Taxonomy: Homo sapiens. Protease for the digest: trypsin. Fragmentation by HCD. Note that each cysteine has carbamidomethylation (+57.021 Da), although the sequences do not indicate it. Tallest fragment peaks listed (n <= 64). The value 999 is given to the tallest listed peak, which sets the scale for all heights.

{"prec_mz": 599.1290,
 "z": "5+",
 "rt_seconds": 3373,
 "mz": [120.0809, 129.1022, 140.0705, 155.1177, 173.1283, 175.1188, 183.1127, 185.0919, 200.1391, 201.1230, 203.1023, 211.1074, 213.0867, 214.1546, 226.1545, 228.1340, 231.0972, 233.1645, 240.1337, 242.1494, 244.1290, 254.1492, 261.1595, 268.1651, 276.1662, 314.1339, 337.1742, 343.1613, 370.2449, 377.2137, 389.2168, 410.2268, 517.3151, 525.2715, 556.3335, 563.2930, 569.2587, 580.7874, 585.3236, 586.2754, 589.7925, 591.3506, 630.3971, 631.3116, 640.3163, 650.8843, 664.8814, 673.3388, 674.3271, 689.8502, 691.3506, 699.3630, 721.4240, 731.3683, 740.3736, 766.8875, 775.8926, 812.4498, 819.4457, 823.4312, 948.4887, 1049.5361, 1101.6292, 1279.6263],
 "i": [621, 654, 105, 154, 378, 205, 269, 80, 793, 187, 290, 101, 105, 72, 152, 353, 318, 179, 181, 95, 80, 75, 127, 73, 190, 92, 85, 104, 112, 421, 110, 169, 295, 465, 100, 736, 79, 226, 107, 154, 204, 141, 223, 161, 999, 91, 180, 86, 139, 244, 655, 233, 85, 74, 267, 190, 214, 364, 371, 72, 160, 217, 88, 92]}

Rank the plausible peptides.
NLDKDILKQLFIATVTETEKQWTTR (near certain, 99%)

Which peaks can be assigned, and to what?
120.0809 is immonium F, 173.1283 is internal-TV-CO, 175.1188 is y1, 183.1127 is internal-TV-H2O, 185.0919 is internal-TT-H2O, 200.1391 is a2, 201.1230 is internal-TV, 203.1023 is internal-TT, 211.1074 is b2-NH3, 213.0867 is internal-TE-H2O, 214.1546 is internal-QL-CO, 228.1340 is b2, 231.0972 is internal-TE, 233.1645 is internal-LF-CO, 242.1494 is internal-QL, 244.1290 is internal-DK, 261.1595 is internal-LF, 276.1662 is y2, 337.1742 is y5-H2O 2+, 343.1613 is b3, 370.2449 is internal-LKQ, 377.2137 is y3, 389.2168 is internal-QLF, 410.2268 is y6 2+, 517.3151 is internal-KQLF, 525.2715 is y8 2+, 563.2930 is y4, 569.2587 is b5-NH3, 580.7874 is y9-H2O 2+, 589.7925 is y9 2+, 591.3506 is b10 2+, 631.3116 is y10-H2O 2+, 640.3163 is y10 2+, 664.8814 is b11 2+, 673.3388 is y5-H2O, 674.3271 is y5-NH3, 689.8502 is y11 2+, 691.3506 is y5, 699.3630 is b6, 721.4240 is b12 2+, 731.3683 is y12-H2O 2+, 740.3736 is y12 2+, 766.8875 is y13-H2O 2+, 775.8926 is y13 2+, 812.4498 is b7, 819.4457 is y6, 823.4312 is y14-H2O 2+, 948.4887 is y7, 1049.5361 is y8, 1279.6263 is y10